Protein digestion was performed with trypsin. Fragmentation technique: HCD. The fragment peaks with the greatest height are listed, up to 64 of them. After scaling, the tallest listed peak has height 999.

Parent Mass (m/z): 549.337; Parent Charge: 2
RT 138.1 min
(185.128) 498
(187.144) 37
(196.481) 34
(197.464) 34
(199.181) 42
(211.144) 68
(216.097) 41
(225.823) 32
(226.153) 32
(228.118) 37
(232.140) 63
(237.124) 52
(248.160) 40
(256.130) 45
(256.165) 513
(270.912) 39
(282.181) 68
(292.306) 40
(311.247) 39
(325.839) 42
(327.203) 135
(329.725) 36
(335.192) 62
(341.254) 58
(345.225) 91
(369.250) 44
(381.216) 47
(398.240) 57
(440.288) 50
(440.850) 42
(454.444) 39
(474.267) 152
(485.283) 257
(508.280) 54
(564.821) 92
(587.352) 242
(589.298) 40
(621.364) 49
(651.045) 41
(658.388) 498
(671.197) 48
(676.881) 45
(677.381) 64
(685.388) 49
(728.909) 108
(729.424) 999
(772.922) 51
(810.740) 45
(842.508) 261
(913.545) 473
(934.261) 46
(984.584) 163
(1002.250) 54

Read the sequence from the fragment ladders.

The neutral mass calculated from the precursor m/z 549.337 and charge 2+ is 1096.659 Da.

y ladder from the C-terminus, baseline water + proton = 19.018:
y2 232.140: +213.122 = a gap that may be G + R, or N + V (this step gives no order)
y3 345.225: +113.085 = L/I
y4 474.267: +129.042 = E
y5 587.352: +113.085 = L/I
y6 658.388: +71.036 = A
y7 729.424: +71.036 = A
y8 842.508: +113.084 = L/I
y9 913.545: +71.037 = A
y10 984.584: +71.039 = A
How far from the last y ion to MH+? 113.08 = L/I

b ions read from the N-terminal end; the starting point is a proton (1.007):
b2 185.128: +184.121 = a gap that may be A + L/I (this step gives no order)
b3 256.165: +71.037 = A
b4 369.250: +113.085 = L/I
b5 440.288: +71.038 = A

Combined: LAALAALEL[213.122]. These steps give only the mass of each gap. L = Leu or Ile.

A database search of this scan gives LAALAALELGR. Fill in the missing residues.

GR weighs 213.123, for the gap of 213.122.
Whole peptide: calculated 1096.660 Da, measured 1096.659.

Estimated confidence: confident, 99%
Fragment assignments:
185.13 b(2)
232.14 y(2)
256.17 b(3)
327.20 int(AALA)
341.25 a(4)
345.23 y(3)
369.25 b(4)
440.29 b(5)
474.27 y(4)
587.35 y(5)
658.39 y(6)
729.42 y(7)
842.51 y(8)
913.55 y(9)
984.58 y(10)